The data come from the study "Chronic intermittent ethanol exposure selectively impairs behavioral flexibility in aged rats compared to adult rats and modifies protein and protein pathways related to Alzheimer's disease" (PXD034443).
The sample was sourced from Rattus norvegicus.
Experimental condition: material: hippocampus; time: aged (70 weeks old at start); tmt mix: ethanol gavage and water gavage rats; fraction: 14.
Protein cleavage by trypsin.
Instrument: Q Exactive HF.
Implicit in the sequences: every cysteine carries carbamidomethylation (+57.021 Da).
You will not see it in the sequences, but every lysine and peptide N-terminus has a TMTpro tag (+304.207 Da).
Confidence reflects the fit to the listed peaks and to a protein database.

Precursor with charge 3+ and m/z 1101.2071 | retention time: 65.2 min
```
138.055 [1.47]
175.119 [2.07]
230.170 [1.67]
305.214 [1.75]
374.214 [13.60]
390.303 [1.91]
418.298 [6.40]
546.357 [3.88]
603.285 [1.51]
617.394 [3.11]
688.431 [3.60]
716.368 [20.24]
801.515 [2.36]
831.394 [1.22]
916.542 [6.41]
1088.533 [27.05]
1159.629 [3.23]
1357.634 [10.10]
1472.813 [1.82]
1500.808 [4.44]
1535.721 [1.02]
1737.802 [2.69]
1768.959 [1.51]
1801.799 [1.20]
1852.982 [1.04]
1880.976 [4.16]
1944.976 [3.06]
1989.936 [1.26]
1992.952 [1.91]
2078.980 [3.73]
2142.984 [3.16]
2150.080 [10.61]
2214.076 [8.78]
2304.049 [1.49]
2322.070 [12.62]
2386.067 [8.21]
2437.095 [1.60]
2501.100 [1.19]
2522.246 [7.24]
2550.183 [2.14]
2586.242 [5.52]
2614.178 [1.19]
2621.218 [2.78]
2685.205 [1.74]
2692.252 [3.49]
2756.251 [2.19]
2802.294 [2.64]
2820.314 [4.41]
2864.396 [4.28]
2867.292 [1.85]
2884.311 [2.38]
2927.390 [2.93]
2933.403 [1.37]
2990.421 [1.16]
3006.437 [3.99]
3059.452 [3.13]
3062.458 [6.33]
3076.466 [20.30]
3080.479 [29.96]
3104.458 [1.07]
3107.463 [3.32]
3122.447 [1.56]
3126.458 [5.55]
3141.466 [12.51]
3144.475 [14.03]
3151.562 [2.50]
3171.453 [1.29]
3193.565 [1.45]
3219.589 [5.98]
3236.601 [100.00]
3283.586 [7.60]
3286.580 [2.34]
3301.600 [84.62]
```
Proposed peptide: LQAALDNEAGGRPAM(ox)EPGN(deam)GSLDLGGDAAGR (90%); alternatively LQAALDNEAGGRP(ox)AMEPGN(deam)GSLDLGGDAAGR (5%)
Modified residues: oxidation on M15 and deamidation on N19; Calculated mass: 3300.5965 Da; Matched intensity: 55%; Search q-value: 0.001; Protein's organism: Rattus norvegicus; Observed mass: 3300.599 Da
Peak identities (best match):
- y(1), 175.119
- tag ion, 305.214
- y(4), 374.214
- a(1), 390.303
- b(1), 418.298
- b(2), 546.357
- y(7), 603.285
- b(3), 617.394
- b(4), 688.431
- y(8), 716.368
- b(5), 801.515
- y(9), 831.394
- b(6), 916.542
- y(12), 1088.533
- b(8), 1159.629
- y(15), 1357.634
- a(12), 1472.813
- b(12), 1500.808
- y(19)-CH4SO, 1737.802
- y(19), 1801.799
- b(16)-CH4SO, 1880.976
- b(16), 1944.976
- y(23)-CH4SO, 2078.980
- y(23), 2142.984
- b(19)-CH4SO, 2150.080
- b(19), 2214.076
- y(25)-CH4SO, 2322.070
- y(25), 2386.067
- y(26)-CH4SO, 2437.095
- y(26), 2501.100
- b(23)-CH4SO, 2522.246
- y(27)-CH4SO, 2550.183
- b(23), 2586.242
- y(27), 2614.178
- y(28)-CH4SO, 2621.218
- y(28), 2685.205
- y(29)-CH4SO, 2692.252
- y(29), 2756.251
- y(30)-CH4SO, 2820.314
- b(27)-CH4SO, 2864.396
- y(30)-NH3, 2867.292
- y(30), 2884.311
- precursor, 3301.600